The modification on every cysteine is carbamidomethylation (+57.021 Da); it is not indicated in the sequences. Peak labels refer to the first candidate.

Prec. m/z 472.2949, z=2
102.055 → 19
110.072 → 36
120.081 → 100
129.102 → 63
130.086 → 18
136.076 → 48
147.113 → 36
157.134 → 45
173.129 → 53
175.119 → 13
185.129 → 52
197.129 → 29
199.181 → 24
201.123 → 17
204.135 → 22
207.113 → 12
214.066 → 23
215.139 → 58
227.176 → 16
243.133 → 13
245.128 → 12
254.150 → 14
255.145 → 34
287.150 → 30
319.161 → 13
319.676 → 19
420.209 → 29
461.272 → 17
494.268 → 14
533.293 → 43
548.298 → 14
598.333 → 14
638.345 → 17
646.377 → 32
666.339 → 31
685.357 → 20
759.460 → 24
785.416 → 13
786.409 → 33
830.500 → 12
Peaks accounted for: {"129.10": "y1-H2O", "130.09": "y1-NH3", "147.11": "y1", "157.13": "a2", "185.13": "b2", "204.14": "y2", "319.16": "y3", "420.21": "y4", "533.29": "y5", "646.38": "y6", "759.46": "y7", "830.50": "y8"}
Best hit: IAIIITDGK [0.99]
Mods: none; Elemental formula: C43H78N10O13; Share of listed intensity explained: 34%; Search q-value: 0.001; Residues whose order the peaks leave open: none

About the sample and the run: organism=Xenopus laevis. The study characterises the protein composition of calvaria (frontoparietal) bone from metamorphic Xenopus laevis tadpoles, to compare variation between sister proteins produced by gene duplication. Bone matrix proteins were extracted sequentially with guanidine (E1) and then EDTA (E2) and analysed by shotgun proteomics. Conditions of this sample: material: calvaria bone (frontoparietal); time: stage NF60 (metamorphic tadpole). Proteins were cut into peptides with trypsin. Note that the data were acquired on Q Exactive HF-X with HCD fragmentation.